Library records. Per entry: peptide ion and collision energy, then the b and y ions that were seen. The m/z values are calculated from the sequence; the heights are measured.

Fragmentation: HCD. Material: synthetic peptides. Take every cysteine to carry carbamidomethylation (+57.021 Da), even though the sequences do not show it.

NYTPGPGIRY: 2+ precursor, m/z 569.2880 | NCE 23
278.114	51	b2
338.182	2	y2
379.161	32	b3
380.211	18	y7^2
430.735	20	y8^2
605.341	4	y5
662.362	4	y6
759.415	100	y7
860.462	26	y8

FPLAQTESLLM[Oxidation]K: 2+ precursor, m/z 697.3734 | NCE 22
147.113	13	y1
245.128	32	b2
294.148	24	y2
358.213	30	b3
407.232	12	y3
429.250	31	b4
483.252	3	y8^2
520.316	6	y4
557.308	24	b5
575.313	13	y10^2
607.348	16	y5
623.839	100	y11^2
658.356	8	b6
736.391	14	y6
787.398	9	b7
837.439	34	y7
874.430	3	b8
965.497	38	y8
987.515	8	b9
1036.534	44	y9
1100.599	11	b10
1149.618	32	y10
1246.671	2	y11
1247.634	9	b11

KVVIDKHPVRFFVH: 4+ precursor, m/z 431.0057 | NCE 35
156.077	100	y1
228.171	3	b2
255.145	7	y2
327.239	3	b3
346.859	7	y8^3
353.195	1	y5^2
389.558	2	y9^3
402.214	3	y3
402.729	2	y6^2
440.323	1	b4
451.256	43	y7^2
465.595	2	y11^3
498.617	2	y12^3
519.785	14	y8^2
555.350	2	b5
583.833	3	y9^2
641.346	6	y10^2
697.888	4	y11^2
705.383	2	y5
747.422	8	y12^2
804.452	2	y6
901.504	33	y7
1038.563	3	y8

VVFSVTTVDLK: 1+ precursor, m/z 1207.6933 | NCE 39
147.113	20	y1
199.144	100	b2
260.197	38	y2
346.213	32	b3
375.224	22	y3
433.245	35	b4
474.292	16	y4
532.313	5	b5
575.340	12	y5
633.361	2	b6
676.388	15	y6
775.456	3	y7

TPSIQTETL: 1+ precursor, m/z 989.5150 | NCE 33
132.102	6	y1
199.108	100	b2
233.150	30	y2
286.140	100	b3
399.224	65	b4
527.282	88	b5
591.298	10	y5
628.330	30	b6
757.373	30	b7
858.420	9	b8
888.467	10	y8

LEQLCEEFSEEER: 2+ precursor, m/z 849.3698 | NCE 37
175.119	43	y1
243.134	55	b2
304.162	46	y2
371.193	59	b3
433.204	26	y3
484.277	5	b4
562.247	12	y4
649.279	41	y5
796.347	58	y6
925.390	52	y7
1054.432	52	y8
1214.463	100	y9
1327.547	46	y10
1455.606	10	y11
1584.648	2	y12

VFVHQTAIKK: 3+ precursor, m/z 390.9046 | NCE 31
147.113	29	y1
247.144	16	b2
275.208	21	y2
344.721	1	y6^2
388.292	6	y3
413.251	100	y7^2
459.329	6	y4
462.785	43	y8^2
483.271	2	b4
536.319	53	y9^2
560.377	16	y5
688.435	28	y6
825.494	21	y7

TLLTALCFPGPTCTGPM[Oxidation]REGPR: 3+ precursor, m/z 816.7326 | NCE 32
175.119	9	y1
215.139	100	b2
272.172	3	y2
328.223	19	b3
329.193	30	y3
429.271	9	b4
458.236	6	y4
500.308	9	b5
687.816	5	y12^2
716.327	9	y13^2
764.853	86	y14^2
838.388	34	y15^2
918.403	64	y16^2
974.945	41	y17^2
1010.464	31	y18^2
1016.494	5	y9
1060.987	36	y19^2
1117.529	16	y20^2

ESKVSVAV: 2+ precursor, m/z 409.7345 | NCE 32
118.086	100	y1
189.123	52	y2
345.177	4	b3
444.245	7	b4
531.277	11	b5
630.346	10	b6
701.383	2	b7

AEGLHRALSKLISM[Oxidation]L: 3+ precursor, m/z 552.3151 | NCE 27
132.102	30	y1
201.087	41	b2
258.108	14	b3
279.137	10	y2
332.680	7	b6^2
366.169	11	y3
368.198	7	b7^2
371.193	3	b4
424.741	12	b8^2
468.257	3	b9^2
479.253	3	y4
508.251	3	b5
532.304	6	b10^2
574.347	8	y10^2
588.846	13	b11^2
592.337	1	y5
642.876	27	y11^2
645.388	17	b12^2
688.904	11	b13^2
699.419	7	y12^2
720.432	2	y6
727.929	100	y13^2
762.422	18	b14^2
792.451	13	y14^2
807.464	7	y7
848.474	1	b8
920.549	1	y8
991.586	1	y9

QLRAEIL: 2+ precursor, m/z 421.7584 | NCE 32
132.102	38	y1
245.186	5	y2
299.669	4	b5^2
356.211	6	b6^2
398.251	2	b3
469.288	3	b4
598.331	100	b5
601.367	10	y5
711.415	24	b6
714.451	4	y6

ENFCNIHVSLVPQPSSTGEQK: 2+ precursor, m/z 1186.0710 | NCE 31
244.093	2	b2
275.171	7	y2
461.235	9	y4
562.283	9	y5
649.315	8	y6
665.235	3	b5
736.347	2	y7
778.319	9	b6
833.400	62	y8
915.378	23	b7
1014.446	33	b8
1058.511	100	y10
1101.478	7	b9
1157.580	11	y11
1214.562	12	b10
1270.664	2	y12
1313.631	36	b11
1357.696	15	y13
1456.764	5	y14
1538.742	5	b13
1593.823	7	y15